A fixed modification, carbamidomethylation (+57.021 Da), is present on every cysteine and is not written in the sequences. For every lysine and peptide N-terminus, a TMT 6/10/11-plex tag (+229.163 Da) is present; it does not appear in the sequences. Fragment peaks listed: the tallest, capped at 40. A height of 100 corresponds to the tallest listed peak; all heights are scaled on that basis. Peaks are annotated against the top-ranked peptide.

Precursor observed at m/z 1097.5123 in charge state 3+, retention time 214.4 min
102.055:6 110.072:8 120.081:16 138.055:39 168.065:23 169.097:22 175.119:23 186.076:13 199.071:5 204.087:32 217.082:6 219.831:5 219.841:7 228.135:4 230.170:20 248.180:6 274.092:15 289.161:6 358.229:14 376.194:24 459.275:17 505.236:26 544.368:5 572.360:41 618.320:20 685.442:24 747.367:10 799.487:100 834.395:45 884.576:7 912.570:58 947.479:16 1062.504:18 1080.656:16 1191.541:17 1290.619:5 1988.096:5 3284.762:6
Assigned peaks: 799.487 -> b5 | 912.570 -> b6 | 834.395 -> y7 | 572.360 -> b3 | 505.236 -> y4 | 685.442 -> b4 | 376.194 -> y3 | 175.119 -> y1 | 169.097 -> PA internal | 618.320 -> y5 | 230.170 -> cleaved tag | 1062.504 -> y9 | 459.275 -> b2 | 1191.541 -> y10 | 947.479 -> y8 | 1080.656 -> b8 | 358.229 -> b1 | 747.367 -> y6 | 884.576 -> a6 | 102.055 -> immonium E | 217.082 -> SE internal | 289.161 -> y2 | 544.368 -> a3 | 1290.619 -> y11 | 199.071 -> SE-H2O internal | 228.135 -> IN internal
Ranked matches:
1. QTLINIPALNDS[Phospho]DS[Phospho]EVEDISEIESNR 99%
Mods: phosphorylation on S12 and phosphorylation on S14; Elemental formula: C128[13C]4H219N34[15N]O58P2; Precursor error: +9.3 ppm; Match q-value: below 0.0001; Neutral mass: 3289.515 Da

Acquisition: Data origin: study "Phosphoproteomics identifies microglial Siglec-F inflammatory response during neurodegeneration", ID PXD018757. Organism of origin: Mus musculus. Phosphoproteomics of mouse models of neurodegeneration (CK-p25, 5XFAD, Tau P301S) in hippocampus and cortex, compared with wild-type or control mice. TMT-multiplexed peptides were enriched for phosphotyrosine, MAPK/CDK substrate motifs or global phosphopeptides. Conditions of this sample: method: TMT labelled, phosphopeptide enrichment, LC-MS/MS. The proteins were cleaved with trypsin. The data were collected using HCD fragmentation.